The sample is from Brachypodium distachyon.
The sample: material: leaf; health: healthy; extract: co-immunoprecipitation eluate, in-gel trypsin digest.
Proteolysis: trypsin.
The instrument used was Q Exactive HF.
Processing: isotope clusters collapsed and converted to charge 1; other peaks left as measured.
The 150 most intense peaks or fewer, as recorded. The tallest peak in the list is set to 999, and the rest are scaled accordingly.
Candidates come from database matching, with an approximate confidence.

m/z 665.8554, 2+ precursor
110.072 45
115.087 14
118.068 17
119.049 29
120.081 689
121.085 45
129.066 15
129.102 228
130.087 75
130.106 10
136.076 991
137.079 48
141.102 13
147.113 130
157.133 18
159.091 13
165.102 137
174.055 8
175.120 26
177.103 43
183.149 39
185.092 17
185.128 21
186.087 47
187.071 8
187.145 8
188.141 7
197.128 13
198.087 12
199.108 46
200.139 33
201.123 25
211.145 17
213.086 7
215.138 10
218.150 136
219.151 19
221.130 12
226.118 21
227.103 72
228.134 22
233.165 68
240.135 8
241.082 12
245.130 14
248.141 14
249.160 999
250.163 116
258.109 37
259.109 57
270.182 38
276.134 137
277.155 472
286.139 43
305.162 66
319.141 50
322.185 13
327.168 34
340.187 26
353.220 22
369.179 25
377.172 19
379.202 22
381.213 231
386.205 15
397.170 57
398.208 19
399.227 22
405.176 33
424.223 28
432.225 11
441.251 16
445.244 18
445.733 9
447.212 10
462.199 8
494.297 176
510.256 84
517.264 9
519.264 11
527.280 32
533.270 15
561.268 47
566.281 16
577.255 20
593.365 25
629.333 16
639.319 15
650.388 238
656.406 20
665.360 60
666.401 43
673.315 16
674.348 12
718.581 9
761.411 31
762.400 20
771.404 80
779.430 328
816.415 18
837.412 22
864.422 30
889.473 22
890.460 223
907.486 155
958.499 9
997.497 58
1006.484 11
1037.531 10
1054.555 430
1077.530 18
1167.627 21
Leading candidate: YLFQEGVLYAK - almost certain
PTMs: none
Molecular formula: C65H95N13O17
Error: -0.5 ppm
Matched intensity: 76%
Measured neutral mass: 1329.696 Da
Peak assignments: y1 (147.113); y2 (218.150); y3 (381.213); y4 (494.297); y5 (593.365); y6 (650.388); y7 (779.430); y8 (907.486); y9 (1054.555); b2 (277.155); b3 (424.223); b7 (837.412); y1-H2O (129.102); y1-NH3 (130.087); y2-H2O (200.139); y2-NH3 (201.123); y7-NH3 (762.400); y8-H2O (889.473); y8-NH3 (890.460); y8-H2O 2+ (445.244); y8-NH3 2+ (445.733); y9-NH3 (1037.531); y9-NH3 2+ (519.264); a2 (249.160); EG internal (187.071); FQ-CO internal (248.141); QE internal (258.109); GVL internal (270.182); FQ internal (276.134); EGV internal (286.139); EGVL internal (399.227); FQE internal (405.176); FQEG internal (462.199); immonium F (120.081); immonium Y (136.076); immonium F iso1 (121.085); y1-H2O iso1 (130.106); immonium Y iso1 (137.079); y2 iso1 (219.151); a2 iso1 (250.163)